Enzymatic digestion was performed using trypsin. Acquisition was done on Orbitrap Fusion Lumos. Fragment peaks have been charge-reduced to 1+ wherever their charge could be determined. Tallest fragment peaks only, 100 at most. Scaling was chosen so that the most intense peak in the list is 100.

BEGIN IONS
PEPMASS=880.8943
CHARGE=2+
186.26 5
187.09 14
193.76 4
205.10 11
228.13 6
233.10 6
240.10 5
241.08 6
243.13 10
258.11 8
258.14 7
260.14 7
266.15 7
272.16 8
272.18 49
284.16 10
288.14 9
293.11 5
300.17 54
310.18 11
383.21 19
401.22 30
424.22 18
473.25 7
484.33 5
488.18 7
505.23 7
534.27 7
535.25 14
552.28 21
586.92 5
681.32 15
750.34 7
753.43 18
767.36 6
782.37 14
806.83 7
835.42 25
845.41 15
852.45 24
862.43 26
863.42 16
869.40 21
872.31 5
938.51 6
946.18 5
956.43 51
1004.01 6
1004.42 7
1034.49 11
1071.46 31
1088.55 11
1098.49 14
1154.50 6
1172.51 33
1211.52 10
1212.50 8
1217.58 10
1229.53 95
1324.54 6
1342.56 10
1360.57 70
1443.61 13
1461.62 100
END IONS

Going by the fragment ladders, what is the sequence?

In neutral form, the 2+ precursor at m/z 880.8943 has a mass of 1759.774 Da.

Start at 19.018 (water plus a proton) and follow the y series from the C-terminus:
y2 310.18: +291.16 = a mass that would fit K + Y
y3 424.22: +114.04 = N
y4 552.28: +128.06 = Q
y5 681.32: +129.04 = E
y6 782.37: +101.05 = T
y7 869.40: +87.03 = S
y8 956.43: +87.03 = S
y9 1071.46: +115.03 = D
y10 1172.51: +101.05 = T
y11 1229.53: +57.02 = G
y12 1360.57: +131.04 = M
y13 1461.62: +101.05 = T
Going from the last y ion to the whole peptide (MH+): 299.16 = a mass that would fit L/I + W

In the b series, reading runs from the N-terminus and begins at a proton (1.007):
b2 300.17: +299.16 = a mass that would fit L/I + W
b3 401.22: +101.05 = T

What the steps support is (299.16 Da)TMGTDSSTEQN(291.16 Da); they leave the rest open.

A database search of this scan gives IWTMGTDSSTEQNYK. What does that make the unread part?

- IW: calculated 299.163, observed 299.16
- YK: calculated 291.158, observed 291.16
Its calculated mass is 1759.772 Da, and the precursor gives 1759.774.

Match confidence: firm, 99%
Peak labels: int. TM-CO = 205.10 | int. TM = 233.10 | int. EQ-H2O = 240.10 | int. EQ = 258.11 | int. WT-CO = 260.14 | a2 = 272.18 | int. WT = 288.14 | b2 = 300.17 | y2 = 310.18 | b3-H2O = 383.21 | b3 = 401.22 | y3 = 424.22 | y4-H2O = 534.27 | y4-NH3 = 535.25 | y4 = 552.28 | y5 = 681.32 | y6 = 782.37 | y7 = 869.40 | y8 = 956.43 | y9 = 1071.46 | y10-H2O = 1154.50 | y10 = 1172.51 | y11-H2O = 1211.52 | y11-NH3 = 1212.50 | y11 = 1229.53 | y12-H2O = 1342.56 | y12 = 1360.57 | y13-H2O = 1443.61 | y13 = 1461.62